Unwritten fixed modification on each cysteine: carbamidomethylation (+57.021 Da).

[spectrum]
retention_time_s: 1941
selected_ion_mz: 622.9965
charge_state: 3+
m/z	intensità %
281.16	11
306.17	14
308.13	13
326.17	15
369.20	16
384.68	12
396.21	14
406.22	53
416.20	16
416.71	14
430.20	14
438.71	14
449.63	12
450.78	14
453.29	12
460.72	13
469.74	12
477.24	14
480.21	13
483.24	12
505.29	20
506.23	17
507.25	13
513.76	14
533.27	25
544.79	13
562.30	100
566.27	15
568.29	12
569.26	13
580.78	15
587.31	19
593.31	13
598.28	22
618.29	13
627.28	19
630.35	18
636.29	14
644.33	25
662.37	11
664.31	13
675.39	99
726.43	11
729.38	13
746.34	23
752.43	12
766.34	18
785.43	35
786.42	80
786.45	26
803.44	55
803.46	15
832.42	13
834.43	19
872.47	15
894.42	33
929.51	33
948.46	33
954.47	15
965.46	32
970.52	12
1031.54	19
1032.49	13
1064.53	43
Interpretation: TVEKN(+0.98)GYTAVQLGVGMAK
Posterior probability: 0.80
Alternative assignments: something unlisted (confidence 0.20)
Labelled peaks:
m/z 406.22: y4
m/z 438.71: b8-H2O(2+)
m/z 483.24: b9(2+)
m/z 505.29: y5
m/z 562.30: y6
m/z 644.33: b12-H2O(2+)
m/z 675.39: y7
m/z 786.42: y8-NH3
m/z 803.44: y8
m/z 894.42: b8
m/z 965.46: b9
m/z 1064.53: b10

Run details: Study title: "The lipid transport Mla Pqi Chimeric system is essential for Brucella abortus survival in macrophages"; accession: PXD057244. The sample is from Brucella abortus. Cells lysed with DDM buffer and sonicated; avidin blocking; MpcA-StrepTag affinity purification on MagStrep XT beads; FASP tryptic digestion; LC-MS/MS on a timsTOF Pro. Experimental condition: material: cell lysate; extract: Strep-tag affinity pull-down of MpcA (MagStrep XT beads). Cleavage enzyme: trypsin. The peptides were measured on timsTOF Pro.